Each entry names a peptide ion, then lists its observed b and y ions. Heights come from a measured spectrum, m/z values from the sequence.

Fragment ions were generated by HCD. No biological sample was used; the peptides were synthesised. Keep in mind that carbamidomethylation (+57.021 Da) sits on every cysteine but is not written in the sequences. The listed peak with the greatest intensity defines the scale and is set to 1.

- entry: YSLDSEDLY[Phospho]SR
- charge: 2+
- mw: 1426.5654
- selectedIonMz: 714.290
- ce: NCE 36
mass/charge|I(rel)|assignment
175.12|0.300|y1
251.10|0.440|b2
262.15|0.180|y2
479.21|0.030|b4
505.18|0.320|y3
618.26|0.680|y4
733.29|0.600|y5
862.33|0.190|y6
949.37|1.000|y7
1064.39|0.920|y8
1177.48|0.290|y9
1264.51|0.240|y10
END

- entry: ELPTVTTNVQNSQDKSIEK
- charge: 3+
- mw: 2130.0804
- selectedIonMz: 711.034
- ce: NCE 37
mass/charge|I(rel)|assignment
147.11|0.717|y1
243.13|0.500|b2
276.16|0.767|y2
302.69|0.033|y5^2
389.24|0.283|y3
424.23|0.033|y7^2
467.75|0.117|y8^2
476.27|0.950|y4
524.77|0.100|y9^2
588.80|0.133|y10^2
604.37|0.750|y5
638.33|0.183|y11^2
695.35|0.467|y12^2
719.39|0.433|y6
745.88|0.467|y13^2
796.40|0.817|y14^2
828.42|0.050|b15^2
845.93|0.350|y15^2
847.45|0.267|y7
896.46|0.300|y16^2
934.48|0.650|y8
944.98|0.167|y17^2
1048.53|1.000|y9
1176.59|0.600|y10
1275.65|0.333|y11
1389.70|0.233|y12
1490.74|0.133|y13
1591.79|0.133|y14
END

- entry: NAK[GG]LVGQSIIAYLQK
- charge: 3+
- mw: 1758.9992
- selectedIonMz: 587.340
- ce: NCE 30
mass/charge|I(rel)|assignment
147.11|0.070|y1
186.09|0.210|b2
275.17|0.120|y2
320.69|0.010|b5^2
349.20|0.030|b6^2
368.22|0.060|y6^2
388.26|0.140|y3
413.23|0.030|b7^2
424.77|0.020|y7^2
428.23|0.120|b3
456.75|0.060|b8^2
541.31|0.110|b4
551.32|0.290|y4
569.83|0.010|b10^2
610.36|0.010|y11^2
622.36|0.700|y5
640.38|0.210|b5
697.40|0.050|b6
735.44|1.000|y6
787.97|0.080|y13^2
807.45|0.010|b14^2
823.49|0.020|y14^2
825.46|0.060|b7
848.52|0.160|y7
912.49|0.170|b8
935.56|0.220|y8
1025.57|0.060|b9
1120.64|0.050|y10
1219.70|0.020|y11
END

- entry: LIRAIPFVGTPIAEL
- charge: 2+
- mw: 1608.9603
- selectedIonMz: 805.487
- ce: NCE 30
mass/charge|I(rel)|assignment
132.10|0.050|y1
261.14|0.050|y2
332.18|0.090|y3
383.28|0.050|b3
454.31|0.060|b4
455.80|0.090|b8^2
534.83|0.120|b10^2
542.32|0.630|y5
567.40|0.690|b5
583.36|0.040|b11^2
639.90|0.030|b12^2
675.42|0.060|b13^2
811.52|0.150|b7
910.59|0.380|b8
967.61|0.160|b9
1043.58|0.170|y10
1068.66|1.000|b10
1278.79|0.200|b12
1349.83|0.210|b13
END

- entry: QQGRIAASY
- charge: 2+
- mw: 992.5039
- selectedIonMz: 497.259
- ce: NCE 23
mass/charge|I(rel)|assignment
182.08|0.810|y1
257.12|0.120|b2
269.11|1.000|y2
327.69|0.030|b6^2
340.15|0.150|y3
363.21|0.090|b7^2
406.72|0.240|b8^2
411.19|0.030|y4
433.23|0.020|y8^2
470.25|0.020|b4
524.27|0.020|y5
583.33|0.020|b5
654.37|0.050|b6
680.37|0.020|y6
725.41|0.130|b7
737.39|0.180|y7
812.44|0.080|b8
865.45|0.030|y8
END

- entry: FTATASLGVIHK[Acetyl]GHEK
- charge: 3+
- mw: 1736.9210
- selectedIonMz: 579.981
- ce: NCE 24
mass/charge|I(rel)|assignment
249.12|0.140|b2
421.21|0.020|b4
523.79|0.030|y9^2
623.85|0.120|y11^2
640.34|0.020|y5
659.37|0.160|y12^2
709.89|0.310|y13^2
745.41|1.000|y14^2
777.40|0.030|y6
795.93|0.240|y15^2
890.48|0.020|y7
1046.57|0.030|y9
END

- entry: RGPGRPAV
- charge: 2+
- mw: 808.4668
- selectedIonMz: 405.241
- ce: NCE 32
mass/charge|I(rel)|assignment
118.09|0.161|y1
189.12|0.065|y2
214.13|0.161|b2
262.66|0.903|b5^2
286.18|0.532|y3
298.68|0.177|y6^2
311.18|0.161|b3
327.19|0.032|y7^2
346.70|0.226|b7^2
368.20|0.355|b4
442.28|0.032|y4
499.30|0.097|y5
524.31|0.113|b5
596.35|0.548|y6
653.37|1.000|y7
END

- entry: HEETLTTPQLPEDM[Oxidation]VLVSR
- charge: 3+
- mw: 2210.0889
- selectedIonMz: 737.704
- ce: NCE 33
mass/charge|I(rel)|assignment
175.12|0.062|y1
262.15|0.146|y2
267.11|0.156|b2
361.22|0.104|y3
396.15|0.083|b3
455.22|0.031|b8^2
474.30|0.135|y4
497.20|0.115|b4
531.27|0.615|y9^2
573.37|0.062|y5
575.79|0.021|b10^2
587.81|0.031|y10^2
610.28|0.188|b5
700.37|0.052|y12^2
711.33|0.156|b6
720.41|0.094|y6
812.38|0.479|b7
835.43|0.146|y7
964.48|0.115|y8
1037.49|0.281|b9
1061.53|1.000|y9
1150.57|0.094|b10
1174.61|0.094|y10
END

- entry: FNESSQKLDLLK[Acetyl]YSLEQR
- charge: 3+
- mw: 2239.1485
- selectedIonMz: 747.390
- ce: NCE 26
mass/charge|I(rel)|assignment
175.12|0.080|y1
262.12|0.260|b2
303.18|0.080|y2
391.16|0.060|b3
432.22|0.170|y3
483.26|0.170|y7^2
525.25|0.070|b9^2
539.80|0.070|y8^2
545.30|0.200|y4
632.34|0.680|y5
723.39|0.210|b12^2
774.44|0.070|y12^2
795.40|1.000|y6
821.38|0.050|b7
881.99|0.130|y14^2
925.50|0.410|y15^2
965.51|0.530|y7
990.03|0.540|y16^2
1047.05|0.070|y17^2
1049.49|0.130|b9
1078.59|0.070|y8
1162.57|0.170|b10
1275.66|0.220|b11
END